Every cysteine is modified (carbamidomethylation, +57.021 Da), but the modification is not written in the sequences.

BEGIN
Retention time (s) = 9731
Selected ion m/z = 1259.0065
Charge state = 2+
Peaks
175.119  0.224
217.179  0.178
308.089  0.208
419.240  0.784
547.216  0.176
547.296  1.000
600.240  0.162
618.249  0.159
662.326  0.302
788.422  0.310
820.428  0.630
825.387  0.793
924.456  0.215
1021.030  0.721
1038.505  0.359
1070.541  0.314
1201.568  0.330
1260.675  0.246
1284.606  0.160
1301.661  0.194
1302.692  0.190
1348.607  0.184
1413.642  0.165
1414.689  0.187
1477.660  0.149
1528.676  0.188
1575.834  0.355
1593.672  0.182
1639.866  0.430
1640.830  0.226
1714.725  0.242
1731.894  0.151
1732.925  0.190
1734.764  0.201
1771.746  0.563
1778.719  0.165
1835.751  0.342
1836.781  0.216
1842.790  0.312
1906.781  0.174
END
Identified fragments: 547.296 = y4, 825.387 = y6, 419.240 = y3, 1771.746 = y15-CH4SO, 1038.505 = y8, 1835.751 = y15, 1201.568 = y9, 1842.790 = y16-CH4SO, 662.326 = y5, 1714.725 = y14-CH4SO, 175.119 = y1, 924.456 = y7, 1528.676 = y12-CH4SO, 1348.607 = y10, 547.216 = b6-CH4SO, 1906.781 = y16, 1778.719 = y14, 1413.642 = y11-CH4SO, 1284.606 = y10-CH4SO, 618.249 = b7-CH4SO, 1477.660 = y11
Likeliest peptide: GM[Oxidation]DSGFAGGEDEM[Oxidation]YNVYDQPFR
Posterior probability: 0.99
Modified residues: oxidation on M2 and oxidation on M13 | Molecular formula: C107H149N27O40S2 | Monoisotopic mass: 2515.9897 Da | Precursor mass error: +3.5 ppm | Explained intensity: 57% | Backbone bonds with an ion: 13 of 21 | Protein: SNW domain-containing protein 1 (snw1, Q6DRP3) | Location: 419-440 | Organism: Danio rerio | Neutral mass: 2515.998 Da

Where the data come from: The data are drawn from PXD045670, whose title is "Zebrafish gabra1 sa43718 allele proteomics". The sample was taken from Danio rerio. Recorded for this sample: material: whole brain homogenate. Proteolysis was carried out with trypsin. Measurements were performed with Q Exactive as the instrument.